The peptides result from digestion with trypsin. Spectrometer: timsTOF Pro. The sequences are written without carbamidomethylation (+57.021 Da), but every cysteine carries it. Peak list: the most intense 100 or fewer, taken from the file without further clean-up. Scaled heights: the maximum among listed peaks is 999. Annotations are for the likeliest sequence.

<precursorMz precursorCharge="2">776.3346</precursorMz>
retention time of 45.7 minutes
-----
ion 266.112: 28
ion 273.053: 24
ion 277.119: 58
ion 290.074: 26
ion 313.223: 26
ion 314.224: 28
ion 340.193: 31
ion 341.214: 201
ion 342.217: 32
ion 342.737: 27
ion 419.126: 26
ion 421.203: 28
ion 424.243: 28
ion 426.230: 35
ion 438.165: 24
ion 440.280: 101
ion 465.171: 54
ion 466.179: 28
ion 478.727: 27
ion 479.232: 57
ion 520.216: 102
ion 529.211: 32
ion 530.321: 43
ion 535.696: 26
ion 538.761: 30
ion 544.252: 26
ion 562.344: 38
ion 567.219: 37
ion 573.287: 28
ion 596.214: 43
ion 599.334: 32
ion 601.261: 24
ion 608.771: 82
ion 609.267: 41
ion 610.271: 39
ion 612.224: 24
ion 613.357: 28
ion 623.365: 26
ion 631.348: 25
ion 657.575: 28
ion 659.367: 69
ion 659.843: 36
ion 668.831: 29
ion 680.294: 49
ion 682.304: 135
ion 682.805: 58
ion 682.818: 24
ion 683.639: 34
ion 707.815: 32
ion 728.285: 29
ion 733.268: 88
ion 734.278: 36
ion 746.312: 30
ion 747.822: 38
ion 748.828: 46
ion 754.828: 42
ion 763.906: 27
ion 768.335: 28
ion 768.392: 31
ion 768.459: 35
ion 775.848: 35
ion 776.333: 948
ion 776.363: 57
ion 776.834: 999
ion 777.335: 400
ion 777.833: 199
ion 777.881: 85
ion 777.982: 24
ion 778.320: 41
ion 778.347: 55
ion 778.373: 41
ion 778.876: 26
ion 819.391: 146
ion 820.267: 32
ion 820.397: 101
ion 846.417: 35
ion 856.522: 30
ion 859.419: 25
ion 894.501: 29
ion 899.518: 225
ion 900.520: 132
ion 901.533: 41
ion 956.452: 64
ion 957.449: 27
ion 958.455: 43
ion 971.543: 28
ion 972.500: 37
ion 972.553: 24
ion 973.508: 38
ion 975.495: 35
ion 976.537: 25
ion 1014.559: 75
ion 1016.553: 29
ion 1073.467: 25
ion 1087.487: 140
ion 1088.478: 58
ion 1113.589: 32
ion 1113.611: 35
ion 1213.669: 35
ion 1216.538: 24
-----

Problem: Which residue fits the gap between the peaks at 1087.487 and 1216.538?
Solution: The residue mass of glutamate (E) is 129.043, which matches the gap of 129.051.

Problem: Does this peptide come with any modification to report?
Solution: No, there is none to report.

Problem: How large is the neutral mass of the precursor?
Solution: With 1.00728 as the proton mass, (m/z − 1.00728) × 2 = 1550.655 Da.

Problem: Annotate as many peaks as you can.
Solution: 465.171 [b4], 478.727 [y7++], 530.321 [y4], 544.252 [y8++], 596.214 [b5], 608.771 [y9++], 609.267 [y9++ 13C], 659.367 [y5], 682.304 [y10++], 682.805 [y10++ 13C], 733.268 [b6], 734.278 [b6 13C], 747.822 [y11++], 776.333 [prec++], 776.834 [prec++ 13C], 777.335 [prec++ 13C2], 777.833 [prec++ 13C3], 819.391 [y6], 820.397 [y6 13C], 956.452 [y7], 957.449 [y7 13C], 1087.487 [y8], 1216.538 [y9]

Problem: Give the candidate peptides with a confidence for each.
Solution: {"GMFEMHCEELIR": "very strong"}

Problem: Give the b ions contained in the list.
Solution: b4, b5 and b6.

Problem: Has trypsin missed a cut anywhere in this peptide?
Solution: Zero.

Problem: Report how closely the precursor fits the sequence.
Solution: Calculated m/z: 776.3413; error: -8.6 ppm.

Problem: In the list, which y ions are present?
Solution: y4, y5, y6, y7, y8, y9, y10 and y11.